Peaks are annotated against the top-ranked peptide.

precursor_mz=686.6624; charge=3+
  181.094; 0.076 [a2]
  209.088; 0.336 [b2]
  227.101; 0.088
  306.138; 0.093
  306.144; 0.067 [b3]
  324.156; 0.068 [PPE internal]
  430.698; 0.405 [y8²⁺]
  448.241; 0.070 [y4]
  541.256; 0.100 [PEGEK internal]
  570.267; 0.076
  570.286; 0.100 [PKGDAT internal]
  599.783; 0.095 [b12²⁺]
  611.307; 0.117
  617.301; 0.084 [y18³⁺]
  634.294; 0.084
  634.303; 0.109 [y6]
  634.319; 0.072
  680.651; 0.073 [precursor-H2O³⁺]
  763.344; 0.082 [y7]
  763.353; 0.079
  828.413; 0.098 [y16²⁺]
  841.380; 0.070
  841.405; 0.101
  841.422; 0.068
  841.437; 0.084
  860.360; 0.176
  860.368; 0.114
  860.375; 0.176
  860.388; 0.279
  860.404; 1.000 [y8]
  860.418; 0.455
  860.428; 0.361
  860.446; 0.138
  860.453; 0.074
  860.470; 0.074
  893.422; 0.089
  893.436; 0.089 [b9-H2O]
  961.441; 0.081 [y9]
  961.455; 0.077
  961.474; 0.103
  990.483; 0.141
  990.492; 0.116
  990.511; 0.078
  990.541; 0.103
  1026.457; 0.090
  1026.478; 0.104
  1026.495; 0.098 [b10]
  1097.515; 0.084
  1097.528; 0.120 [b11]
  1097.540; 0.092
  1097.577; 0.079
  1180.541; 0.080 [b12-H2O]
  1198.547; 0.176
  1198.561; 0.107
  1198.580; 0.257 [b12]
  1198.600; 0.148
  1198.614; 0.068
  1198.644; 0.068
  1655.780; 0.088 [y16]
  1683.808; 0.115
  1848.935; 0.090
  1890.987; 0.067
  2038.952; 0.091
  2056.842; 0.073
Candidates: {"(pyro)-QPPPPEPKGDATPEGEKATE": 0.90}
Modifications: cyclisation to pyroglutamate on the N-terminus | Elemental formula: C89H136N22O34 | Theoretical neutral mass: 2056.9589 Da | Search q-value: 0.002 | Protein: Hypoxia up-regulated protein 1 (HYOU1, Q9Y4L1) | Position in protein: 635-654 | Taxon: Homo sapiens

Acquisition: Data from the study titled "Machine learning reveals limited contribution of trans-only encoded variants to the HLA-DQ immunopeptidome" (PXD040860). Sampled organism(s): Homo sapiens. The sample: run type: fraction series; strain: IHW09031; material: HLA-homozygous B lymphoblastoid cells; medium: RPMI with 15% fetal bovine serum and sodium pyruvate; extract: HLA-DQ-bound peptides (SPVL3 antibody affinity eluate); fraction: RP-HPLC fraction 16. No enzymatic digestion preceded the measurement of these peptides. Spectrometer: TripleTOF 5600.